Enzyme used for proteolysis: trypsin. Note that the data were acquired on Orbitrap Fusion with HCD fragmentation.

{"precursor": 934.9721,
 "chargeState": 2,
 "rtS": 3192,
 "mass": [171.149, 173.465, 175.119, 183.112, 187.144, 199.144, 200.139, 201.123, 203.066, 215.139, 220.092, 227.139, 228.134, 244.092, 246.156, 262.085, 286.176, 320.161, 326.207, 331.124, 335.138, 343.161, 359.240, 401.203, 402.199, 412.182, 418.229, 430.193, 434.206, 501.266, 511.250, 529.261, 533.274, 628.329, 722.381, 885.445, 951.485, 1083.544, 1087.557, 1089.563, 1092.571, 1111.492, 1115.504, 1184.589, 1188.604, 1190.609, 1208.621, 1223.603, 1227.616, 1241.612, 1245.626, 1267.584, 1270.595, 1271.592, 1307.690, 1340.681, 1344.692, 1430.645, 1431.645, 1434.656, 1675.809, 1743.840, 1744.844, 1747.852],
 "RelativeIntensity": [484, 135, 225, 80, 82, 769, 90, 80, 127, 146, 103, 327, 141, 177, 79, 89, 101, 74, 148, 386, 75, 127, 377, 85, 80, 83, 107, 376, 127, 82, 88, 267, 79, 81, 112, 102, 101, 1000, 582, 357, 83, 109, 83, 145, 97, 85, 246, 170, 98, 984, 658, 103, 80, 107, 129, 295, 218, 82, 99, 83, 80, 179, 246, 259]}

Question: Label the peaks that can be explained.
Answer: y1 at 175.119; y2 at 246.156; y3 at 359.240; y6 at 722.381; y7 at 885.445; y9 at 1083.544; y10 at 1184.589; y11 at 1241.612; y12 at 1340.681; b2 at 199.144; b3 at 286.176; b4 at 401.203; b5 at 529.261; b6 at 628.329; y9-H2O^2 at 533.274; y11-H2O at 1223.603; b5-H2O at 511.250; a2 at 171.149; a5 at 501.266; int(QV-CO) at 200.139; int(SD) at 203.066; int(QV) at 228.134; int(DQ) at 244.092; int(SDQ) at 331.124; int(DQV) at 343.161; int(VSDQ) at 430.193

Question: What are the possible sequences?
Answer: VVSDQVGTPTYTFDLAR (prob. 0.99)

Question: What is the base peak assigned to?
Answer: The m/z 1083.544 peak is y9, meaning the last 9 residues (PTYTFDLAR), charge 1+.